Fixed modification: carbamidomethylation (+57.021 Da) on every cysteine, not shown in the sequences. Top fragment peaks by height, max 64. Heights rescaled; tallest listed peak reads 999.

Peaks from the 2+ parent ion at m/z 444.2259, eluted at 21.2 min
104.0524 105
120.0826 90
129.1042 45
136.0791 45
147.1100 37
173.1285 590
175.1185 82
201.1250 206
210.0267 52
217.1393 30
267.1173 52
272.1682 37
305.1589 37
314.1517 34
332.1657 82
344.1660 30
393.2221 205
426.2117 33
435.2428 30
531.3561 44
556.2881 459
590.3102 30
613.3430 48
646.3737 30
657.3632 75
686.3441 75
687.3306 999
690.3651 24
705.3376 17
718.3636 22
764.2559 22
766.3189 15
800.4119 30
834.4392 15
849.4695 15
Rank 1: SLMYAFR
Confidence in the match: almost certain
Formula: C41H62N10O10S; Calculated monoisotopic mass: 886.4371 Da; Precursor mass error: +0.2 ppm; Share of listed intensity explained: 79%; Protein's organism: Bacillus thuringiensis; Neutral mass: 886.437 Da; Residues whose order the peaks leave open: A5-F6
Peak labels: immonium M = 104.0524; immonium F = 120.0826; a2+ = 173.1285; y1+ = 175.1185; b2+ = 201.1250; y2-NH3+ = 305.1589; b3-H2O+ = 314.1517; b3+ = 332.1657; y5++ = 344.1660; y3+ = 393.2221; y4+ = 556.2881; y5+ = 687.3306; y6+ = 800.4119

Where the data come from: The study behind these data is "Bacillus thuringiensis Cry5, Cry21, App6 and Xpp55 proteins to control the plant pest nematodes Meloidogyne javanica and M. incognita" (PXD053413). Sample species: Bacillus thuringiensis. Protein (10 µg) reduced with DTT, alkylated with iodoacetamide, trypsin digested; nanoLC on C18 (7–40% acetonitrile, 20 min) with data-dependent acquisition on a TripleTOF 6600plus. The digesting enzyme was trypsin. The instrument was TripleTOF 6600.